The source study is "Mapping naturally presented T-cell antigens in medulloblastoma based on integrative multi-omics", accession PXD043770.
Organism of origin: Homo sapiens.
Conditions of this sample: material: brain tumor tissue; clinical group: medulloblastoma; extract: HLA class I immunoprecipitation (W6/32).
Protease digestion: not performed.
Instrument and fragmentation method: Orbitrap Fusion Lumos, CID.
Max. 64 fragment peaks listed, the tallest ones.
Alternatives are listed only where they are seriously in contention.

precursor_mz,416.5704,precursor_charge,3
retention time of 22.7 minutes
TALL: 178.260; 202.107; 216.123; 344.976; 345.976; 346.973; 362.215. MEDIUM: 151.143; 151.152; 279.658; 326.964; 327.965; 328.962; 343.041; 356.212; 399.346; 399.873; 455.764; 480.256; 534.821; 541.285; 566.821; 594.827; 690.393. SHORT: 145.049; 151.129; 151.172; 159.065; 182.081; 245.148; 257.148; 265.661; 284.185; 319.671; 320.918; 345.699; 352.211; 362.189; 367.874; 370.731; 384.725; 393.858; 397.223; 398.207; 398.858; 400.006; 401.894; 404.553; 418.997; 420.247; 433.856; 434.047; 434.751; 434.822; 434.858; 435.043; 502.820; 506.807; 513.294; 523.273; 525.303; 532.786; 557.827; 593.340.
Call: RRTGSPLAARY
Probability: 0.90
Modifications: none; Chemical formula: C53H90N20O15; Precursor mass error: -0.1 ppm; Explained intensity: 10%; Bonds covered: 6 of 10; Source protein: Interferon-induced helicase C domain-containing protein 1 (IFIH1, Q9BYX4); Position in protein: 84-94; Order not shown by the fragments: R1-S5
Peak annotations:
  480.256 y4
  541.285 b5-NH3
  690.393 y6
  279.658 b5^2+
  455.764 b9^2+
  525.303 b10-NH3^2+
  593.340 y5
  182.081 y1
  345.699 y6^2+
  319.671 b6-NH3^2+
  384.725 b7^2+
  420.247 b8^2+